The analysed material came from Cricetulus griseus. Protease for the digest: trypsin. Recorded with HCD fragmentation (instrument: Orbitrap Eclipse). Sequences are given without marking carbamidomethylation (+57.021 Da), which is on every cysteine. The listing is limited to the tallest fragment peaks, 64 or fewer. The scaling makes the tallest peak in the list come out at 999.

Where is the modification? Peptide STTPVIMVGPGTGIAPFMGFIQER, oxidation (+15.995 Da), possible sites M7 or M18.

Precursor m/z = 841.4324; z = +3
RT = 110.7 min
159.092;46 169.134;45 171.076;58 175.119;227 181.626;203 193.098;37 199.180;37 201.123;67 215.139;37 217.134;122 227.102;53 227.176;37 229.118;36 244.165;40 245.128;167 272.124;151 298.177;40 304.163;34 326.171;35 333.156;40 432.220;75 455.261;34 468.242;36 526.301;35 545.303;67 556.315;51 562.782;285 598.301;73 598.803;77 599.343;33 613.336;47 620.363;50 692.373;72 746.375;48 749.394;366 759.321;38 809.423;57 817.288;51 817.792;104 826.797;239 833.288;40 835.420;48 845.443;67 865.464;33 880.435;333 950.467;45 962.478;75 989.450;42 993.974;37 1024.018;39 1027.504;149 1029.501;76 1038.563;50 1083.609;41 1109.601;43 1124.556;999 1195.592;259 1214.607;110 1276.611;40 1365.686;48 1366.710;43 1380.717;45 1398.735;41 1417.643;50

y9++ at 562.782, y7 at 880.435 and y9 at 1124.556 will fit M7 but will not fit M18. STTPVIM(ox)VGPGTGIAPFMGFIQER, modified at M7.

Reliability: 99%
Interpreted peaks: 175.119: y1, 304.163: y2, 432.220: y3, 545.303: y4, 692.373: y5, 749.394: y6, 880.435: y7, 1027.504: y8, 1124.556: y9, 562.782: y9++, 1195.592: y10, 598.301: y10++, 962.478: y18++, 599.343: b6, 746.375: b7, 845.443: b8, 1214.607: b13, 1398.735: b15, 171.076: b2-H2O, 272.124: b3-H2O, 468.242: b5-H2O, 1380.717: b15-H2O, 835.420: prec-H2O+++, 217.134: int PF-CO, 245.128: int PF, 298.177: int TPV, 556.315: int PVIM(ox)V, 613.336: int PVIM(ox)VG, 598.803: y10++ 13C